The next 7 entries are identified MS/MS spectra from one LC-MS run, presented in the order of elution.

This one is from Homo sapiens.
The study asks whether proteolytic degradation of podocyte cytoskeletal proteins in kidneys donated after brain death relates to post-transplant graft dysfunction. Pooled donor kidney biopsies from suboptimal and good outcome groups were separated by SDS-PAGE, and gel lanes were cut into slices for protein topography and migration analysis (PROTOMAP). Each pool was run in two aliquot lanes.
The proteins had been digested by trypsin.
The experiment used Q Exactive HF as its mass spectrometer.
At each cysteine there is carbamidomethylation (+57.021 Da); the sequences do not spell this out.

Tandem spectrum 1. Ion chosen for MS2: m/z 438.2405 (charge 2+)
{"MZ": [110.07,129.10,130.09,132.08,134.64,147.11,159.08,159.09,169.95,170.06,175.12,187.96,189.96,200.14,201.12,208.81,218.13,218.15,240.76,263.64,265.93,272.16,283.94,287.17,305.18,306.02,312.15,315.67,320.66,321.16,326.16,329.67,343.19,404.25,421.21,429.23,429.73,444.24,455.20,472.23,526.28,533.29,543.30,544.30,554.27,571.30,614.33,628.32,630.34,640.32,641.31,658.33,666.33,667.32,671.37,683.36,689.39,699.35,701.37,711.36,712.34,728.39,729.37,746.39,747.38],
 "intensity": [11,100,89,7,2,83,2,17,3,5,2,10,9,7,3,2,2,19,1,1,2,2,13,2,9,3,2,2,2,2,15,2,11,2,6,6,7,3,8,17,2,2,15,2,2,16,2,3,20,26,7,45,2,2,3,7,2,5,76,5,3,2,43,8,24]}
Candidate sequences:
- WREVSAK (0.99)
Intensity explained: 81%; Bonds covered: 6 of 6; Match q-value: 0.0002; Protein match: Succinate-semialdehyde dehydrogenase, mitochondrial (ALDH5A1, P51649)
What each peak is: 147.11 y1, 218.15 y2, 305.18 y3, 404.25 y4, 533.29 y5, 689.39 y6, 343.19 b2, 472.23 b3, 571.30 b4, 658.33 b5, 329.67 b5(2+), 729.37 b6, 129.10 y1-18, 130.09 y1-17, 200.14 y2-18, 201.12 y2-17, 287.17 y3-18, 326.16 b2-17, 455.20 b3-17, 554.27 b4-17, 640.32 b5-18, 320.66 b5-18(2+), 321.16 b5-17(2+), 711.36 b6-18, 712.34 b6-17, 444.24 a3, 543.30 a4, 630.34 a5, 701.37 a6, 429.23 parent-18(2+), 429.73 parent-17(2+), 159.08 int SA, 159.09 immonium W

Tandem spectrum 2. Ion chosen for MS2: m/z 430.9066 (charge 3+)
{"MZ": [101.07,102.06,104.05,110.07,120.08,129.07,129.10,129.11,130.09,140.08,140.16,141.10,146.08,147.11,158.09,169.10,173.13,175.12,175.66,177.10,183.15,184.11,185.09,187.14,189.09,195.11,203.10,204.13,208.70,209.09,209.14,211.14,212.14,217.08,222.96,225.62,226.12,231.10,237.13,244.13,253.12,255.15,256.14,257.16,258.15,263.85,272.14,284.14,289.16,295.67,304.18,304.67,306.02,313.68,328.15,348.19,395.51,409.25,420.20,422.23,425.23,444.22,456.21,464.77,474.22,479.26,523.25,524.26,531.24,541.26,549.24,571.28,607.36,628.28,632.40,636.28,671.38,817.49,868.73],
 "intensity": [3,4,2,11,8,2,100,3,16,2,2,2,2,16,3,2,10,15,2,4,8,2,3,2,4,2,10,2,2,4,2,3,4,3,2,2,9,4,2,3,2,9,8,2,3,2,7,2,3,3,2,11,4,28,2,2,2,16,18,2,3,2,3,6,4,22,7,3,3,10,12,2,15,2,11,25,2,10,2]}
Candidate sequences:
- DKTEPIKGFQK (0.99)
Intensity explained: 45%; Bonds covered: 6 of 10; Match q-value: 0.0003; Protein match: Lipoamide acyltransferase component of branched-chain alpha-keto acid dehydrogenase complex, mitochondrial (DBT, P11182)
What each peak is: 147.11 y1, 479.26 y4, 607.36 y5, 304.18 y5(2+), 817.49 y7, 409.25 y7(2+), 244.13 b2, 474.22 b4, 571.28 b5, 129.10 y1-18, 130.09 y1-17, 257.16 y2-18, 258.15 y2-17, 295.67 y5-17(2+), 464.77 y8-18(2+), 226.12 b2-18, 328.15 b3-17, 456.21 b4-18, 425.23 parent-17(3+), 101.07 immonium Q, 102.06 immonium E, 120.08 immonium F

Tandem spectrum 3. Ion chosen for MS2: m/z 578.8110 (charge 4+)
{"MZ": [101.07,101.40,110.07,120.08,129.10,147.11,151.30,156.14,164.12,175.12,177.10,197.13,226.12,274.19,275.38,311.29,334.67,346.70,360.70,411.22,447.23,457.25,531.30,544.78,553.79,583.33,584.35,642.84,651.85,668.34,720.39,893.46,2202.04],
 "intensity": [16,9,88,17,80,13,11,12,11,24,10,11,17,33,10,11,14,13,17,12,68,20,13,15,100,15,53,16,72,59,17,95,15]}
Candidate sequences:
- RLQNAHTGLDLTVPQHQEVR (0.90)
Intensity explained: 69%; Bonds covered: 9 of 19; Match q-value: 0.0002; Protein match: HCLS1-binding protein 3 (HS1BP3, Q53T59)
What each peak is: 175.12 y1, 274.19 y2, 531.30 y4, 668.34 y5, 334.67 y5(2+), 893.46 y7, 447.23 y7(2+), 583.33 b5, 720.39 b6, 360.70 b6(2+), 411.22 b7(2+), 553.79 b10(2+), 544.78 b10-18(2+), 651.85 b12-18(2+), 197.13 int VP, 226.12 int PQ, 101.07 immonium Q, 110.07 immonium H

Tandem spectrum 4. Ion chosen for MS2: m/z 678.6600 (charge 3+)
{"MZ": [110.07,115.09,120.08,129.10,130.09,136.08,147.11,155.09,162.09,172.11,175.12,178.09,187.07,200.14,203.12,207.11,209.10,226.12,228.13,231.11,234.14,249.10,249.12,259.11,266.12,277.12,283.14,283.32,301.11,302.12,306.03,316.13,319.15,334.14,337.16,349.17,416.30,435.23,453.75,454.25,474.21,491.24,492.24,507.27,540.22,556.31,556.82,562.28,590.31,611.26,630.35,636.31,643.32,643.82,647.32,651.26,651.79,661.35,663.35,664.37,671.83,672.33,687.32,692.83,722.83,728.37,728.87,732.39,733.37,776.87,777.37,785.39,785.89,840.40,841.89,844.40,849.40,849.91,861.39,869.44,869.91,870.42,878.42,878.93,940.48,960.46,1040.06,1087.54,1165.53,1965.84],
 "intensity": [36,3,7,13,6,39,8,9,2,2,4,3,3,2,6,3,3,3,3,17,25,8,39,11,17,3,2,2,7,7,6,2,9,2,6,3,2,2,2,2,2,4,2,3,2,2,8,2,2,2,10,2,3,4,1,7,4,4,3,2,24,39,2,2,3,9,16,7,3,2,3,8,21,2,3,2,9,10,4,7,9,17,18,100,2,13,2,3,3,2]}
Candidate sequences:
- HQAPCGPQAFAHAAVAADSK (0.99)
Intensity explained: 30%; Bonds covered: 14 of 19; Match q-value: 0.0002; Protein match: Glutathione hydrolase 5 proenzyme (GGT5, P36269)
What each peak is: 147.11 y1, 234.14 y2, 349.17 y3, 491.24 y5, 590.31 y6, 661.35 y7, 732.39 y8, 869.44 y9, 435.23 y9(2+), 940.48 y10, 1087.54 y11, 643.82 y13(2+), 849.40 y17(2+), 266.12 b2, 337.16 b3, 651.26 b6, 474.21 b9(2+), 1165.53 b11, 651.79 b12(2+), 687.32 b13(2+), 722.83 b14(2+), 129.10 y1-18, 130.09 y1-17, 840.40 y17-18(2+), 249.10 b2-17, 319.15 b3-18, 283.14 int GPQ, 540.22 int PCGPQ, 611.26 int PCGPQA, 110.07 immonium H, 120.08 immonium F, 849.91 y17(2+) M+1

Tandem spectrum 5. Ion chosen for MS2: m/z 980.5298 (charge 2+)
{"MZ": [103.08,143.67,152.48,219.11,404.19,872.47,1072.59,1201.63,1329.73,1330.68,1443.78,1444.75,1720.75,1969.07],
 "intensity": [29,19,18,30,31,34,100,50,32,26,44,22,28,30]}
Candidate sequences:
- FAANINKESIVDVEGVVR (0.90)
Intensity explained: 65%; Bonds covered: 7 of 17; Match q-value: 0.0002; Protein match: Aspartate--tRNA ligase, cytoplasmic (DARS1, P14868)
What each peak is: 872.47 y8, 1072.59 y10, 1201.63 y11, 1329.73 y12, 1443.78 y13, 219.11 b2, 404.19 b4

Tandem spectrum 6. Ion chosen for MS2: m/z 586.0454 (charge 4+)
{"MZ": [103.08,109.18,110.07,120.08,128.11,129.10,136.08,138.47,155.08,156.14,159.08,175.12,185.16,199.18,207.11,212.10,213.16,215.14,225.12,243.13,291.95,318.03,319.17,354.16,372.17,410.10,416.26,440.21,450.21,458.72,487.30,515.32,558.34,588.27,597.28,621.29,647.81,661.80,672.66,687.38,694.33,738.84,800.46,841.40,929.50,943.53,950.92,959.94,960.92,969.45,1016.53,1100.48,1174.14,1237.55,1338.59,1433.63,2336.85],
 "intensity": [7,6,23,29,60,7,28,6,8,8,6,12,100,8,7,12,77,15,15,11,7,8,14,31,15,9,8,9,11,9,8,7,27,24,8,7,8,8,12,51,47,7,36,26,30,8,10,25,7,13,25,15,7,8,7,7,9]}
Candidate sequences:
- LVLPGGIDTHTHMQFPFMGSR (0.99)
Intensity explained: 47%; Bonds covered: 14 of 20; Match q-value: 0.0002; Protein match: Dihydropyrimidinase (DPYS, Q14117)
What each peak is: 175.12 y1, 319.17 y3, 450.21 y4, 597.28 y5, 694.33 y6, 841.40 y7, 969.45 y8, 1100.48 y9, 1237.55 y10, 1338.59 y11, 621.29 y16(3+), 959.94 y17(2+), 672.66 y18(3+), 213.16 b2, 950.92 y17-18(2+), 185.16 a2, 155.08 int PG, 212.10 int PGG, 440.21 int PGGID, 110.07 immonium H, 120.08 immonium F

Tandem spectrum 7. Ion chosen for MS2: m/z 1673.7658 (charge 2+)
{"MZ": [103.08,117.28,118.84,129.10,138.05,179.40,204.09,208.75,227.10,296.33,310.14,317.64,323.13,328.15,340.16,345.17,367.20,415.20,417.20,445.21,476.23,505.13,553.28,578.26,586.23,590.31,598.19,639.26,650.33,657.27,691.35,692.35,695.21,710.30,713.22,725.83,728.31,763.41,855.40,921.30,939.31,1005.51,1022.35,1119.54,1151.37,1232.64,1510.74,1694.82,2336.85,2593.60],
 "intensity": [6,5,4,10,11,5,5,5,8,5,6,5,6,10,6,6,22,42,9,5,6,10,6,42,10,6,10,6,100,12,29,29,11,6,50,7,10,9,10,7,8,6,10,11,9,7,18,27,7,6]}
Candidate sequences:
- (pyro)-QPNCDDPETEEAALVAIDYINQNLPWGYK (0.90)
Intensity explained: 56%; Bonds covered: 13 of 28; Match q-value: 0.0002; Protein match: Alpha-2-HS-glycoprotein (AHSG, P02765)
What each peak is: 367.20 y3, 553.28 y4, 650.33 y5, 763.41 y6, 1005.51 y8, 1119.54 y9, 1232.64 y10, 1510.74 y12, 1694.82 y14, 323.13 b3, 598.19 b5, 713.22 b6, 939.31 b8, 129.10 y1-18, 695.21 b6-18, 921.30 b8-18, 1022.35 b9-18, 1151.37 b10-18, 227.10 int PE, 310.14 int PET-18, 328.15 int PET, 505.13 int NCDD, 657.27 int PETEEA